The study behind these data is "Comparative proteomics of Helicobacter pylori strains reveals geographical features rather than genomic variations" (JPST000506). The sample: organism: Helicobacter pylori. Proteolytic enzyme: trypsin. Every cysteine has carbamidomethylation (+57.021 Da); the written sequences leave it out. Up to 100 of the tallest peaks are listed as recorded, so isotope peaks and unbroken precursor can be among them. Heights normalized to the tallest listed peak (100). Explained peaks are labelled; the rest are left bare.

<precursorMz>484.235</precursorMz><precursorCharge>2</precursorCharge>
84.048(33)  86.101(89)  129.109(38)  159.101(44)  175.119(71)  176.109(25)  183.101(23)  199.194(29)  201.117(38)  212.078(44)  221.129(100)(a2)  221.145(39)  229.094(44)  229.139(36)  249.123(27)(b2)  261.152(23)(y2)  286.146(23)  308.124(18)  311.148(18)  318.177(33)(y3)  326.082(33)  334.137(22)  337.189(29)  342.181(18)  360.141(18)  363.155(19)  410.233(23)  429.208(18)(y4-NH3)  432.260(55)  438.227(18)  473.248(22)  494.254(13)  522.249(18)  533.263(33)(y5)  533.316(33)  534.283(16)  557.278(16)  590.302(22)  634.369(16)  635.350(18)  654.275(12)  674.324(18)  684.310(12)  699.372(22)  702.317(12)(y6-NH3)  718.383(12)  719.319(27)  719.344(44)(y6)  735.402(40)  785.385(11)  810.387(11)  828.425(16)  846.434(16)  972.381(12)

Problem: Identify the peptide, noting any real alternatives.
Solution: TFWSQGNK
Assignment confidence: fairly high, 90%

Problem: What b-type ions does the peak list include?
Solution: b2.